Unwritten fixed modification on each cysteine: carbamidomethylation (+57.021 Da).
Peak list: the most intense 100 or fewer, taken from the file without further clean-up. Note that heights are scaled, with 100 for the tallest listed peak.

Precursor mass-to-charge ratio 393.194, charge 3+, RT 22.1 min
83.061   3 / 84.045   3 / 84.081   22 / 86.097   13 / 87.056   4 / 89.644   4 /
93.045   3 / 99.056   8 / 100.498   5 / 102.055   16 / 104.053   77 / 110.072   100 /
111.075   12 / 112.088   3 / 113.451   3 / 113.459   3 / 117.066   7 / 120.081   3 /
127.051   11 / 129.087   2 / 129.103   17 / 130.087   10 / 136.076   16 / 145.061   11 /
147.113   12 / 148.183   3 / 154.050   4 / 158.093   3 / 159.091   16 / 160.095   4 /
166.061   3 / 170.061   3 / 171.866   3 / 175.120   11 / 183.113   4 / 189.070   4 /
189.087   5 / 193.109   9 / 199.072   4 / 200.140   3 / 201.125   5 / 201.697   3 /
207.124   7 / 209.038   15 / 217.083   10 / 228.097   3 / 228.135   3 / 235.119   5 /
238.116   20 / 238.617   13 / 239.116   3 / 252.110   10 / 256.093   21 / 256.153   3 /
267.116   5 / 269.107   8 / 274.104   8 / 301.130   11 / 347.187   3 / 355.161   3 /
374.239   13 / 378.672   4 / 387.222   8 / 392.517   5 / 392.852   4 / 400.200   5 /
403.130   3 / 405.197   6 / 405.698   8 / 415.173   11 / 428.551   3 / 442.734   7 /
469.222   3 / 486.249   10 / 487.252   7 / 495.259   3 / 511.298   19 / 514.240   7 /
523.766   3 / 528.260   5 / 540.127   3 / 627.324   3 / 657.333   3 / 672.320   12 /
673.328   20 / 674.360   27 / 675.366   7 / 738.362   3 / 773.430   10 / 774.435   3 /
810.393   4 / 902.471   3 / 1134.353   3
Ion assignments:
  147.113 y1
  374.239 y3
  511.298 y4
  256.153 y4^2
  674.360 y5
  773.430 y6
  387.222 y6^2
  902.471 y7
  495.259 y8^2
  523.766 y9^2
  189.070 b2
  129.103 y1-H2O
  130.087 y1-NH3
  657.333 y5-NH3
  442.734 y7-H2O^2
  486.249 y8-H2O^2
  117.066 internal GS-CO
  127.051 internal GS-H2O
  145.061 internal GS
  189.087 internal SE-CO
  199.072 internal SE-H2O
  200.140 internal NL-CO
  217.083 internal SE
  228.135 internal NL
  252.110 internal HN
  256.093 internal GSE-H2O
  274.104 internal GSE
  301.130 internal YH
  400.200 internal VYH
  415.173 internal YHN
  514.240 internal VYHN
  528.260 internal YHNL
  84.045 immonium E-H2O
  84.081 immonium K-NH3
  86.097 immonium L/I
  87.056 immonium N
  102.055 immonium E
  104.053 immonium M
  110.072 immonium H
  136.076 immonium Y
  111.075 immonium H iso1
  675.366 y5 iso1
  774.435 y6 iso1
Matches:
1) MGSEVYHNLK (firm)
Formula: C51H80N14O16S | Intensity explained: 67% | Bonds covered: 8 of 9 | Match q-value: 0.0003 | Stretches of unproven order: N8-L9

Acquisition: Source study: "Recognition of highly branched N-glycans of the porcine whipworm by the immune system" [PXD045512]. The specimen is from Trichuris suis. The protease used was trypsin. Acquisition was done on Q Exactive.